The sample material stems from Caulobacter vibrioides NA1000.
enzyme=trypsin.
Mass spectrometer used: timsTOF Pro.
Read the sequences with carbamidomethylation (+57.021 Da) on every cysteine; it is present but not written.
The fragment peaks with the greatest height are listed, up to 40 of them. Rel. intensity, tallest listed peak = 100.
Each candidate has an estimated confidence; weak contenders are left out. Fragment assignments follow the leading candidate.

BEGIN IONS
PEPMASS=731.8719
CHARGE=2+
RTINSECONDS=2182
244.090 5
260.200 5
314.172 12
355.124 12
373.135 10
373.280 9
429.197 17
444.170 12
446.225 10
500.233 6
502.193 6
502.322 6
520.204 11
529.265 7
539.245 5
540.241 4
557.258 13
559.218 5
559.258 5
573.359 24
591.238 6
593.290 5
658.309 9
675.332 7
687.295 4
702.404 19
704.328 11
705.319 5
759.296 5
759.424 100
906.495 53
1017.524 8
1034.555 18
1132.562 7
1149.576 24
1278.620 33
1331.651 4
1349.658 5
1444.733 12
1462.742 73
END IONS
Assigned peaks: 260.200 = y2 | 314.172 = b3 | 355.124 = EDQ-H2O internal | 373.135 = EDQ internal | 373.280 = y3 | 429.197 = b4 | 444.170 = AEDQ internal | 502.322 = y4 | 520.204 = EDQF internal | 529.265 = a5 | 539.245 = b5-H2O | 557.258 = b5 | 573.359 = y5 | 675.332 = y12++ | 687.295 = b6-NH3 | 702.404 = y6 | 704.328 = b6 | 759.424 = y7 | 906.495 = y8 | 1017.524 = y9-NH3 | 1034.555 = y9 | 1132.562 = y10-NH3 | 1149.576 = y10 | 1278.620 = y11 | 1331.651 = y12-H2O | 1349.658 = y12 | 1462.742 = p
Leading candidate: LAEDQFGEAEILK [confident]
Modifications: none | Chemical formula: C65H103N15O23 | Calculated monoisotopic mass: 1461.7351 Da | Precursor mass error: -4.0 ppm | Share of listed intensity explained: 86% | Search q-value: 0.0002 | Protein: Bifunctional protein PutA (putA, A0A0H3C5Q1) | Position in protein: 652-664 | Taxon: Caulobacter vibrioides | Measured neutral mass: 1461.729 Da | Cleavage: one end was not made by the enzyme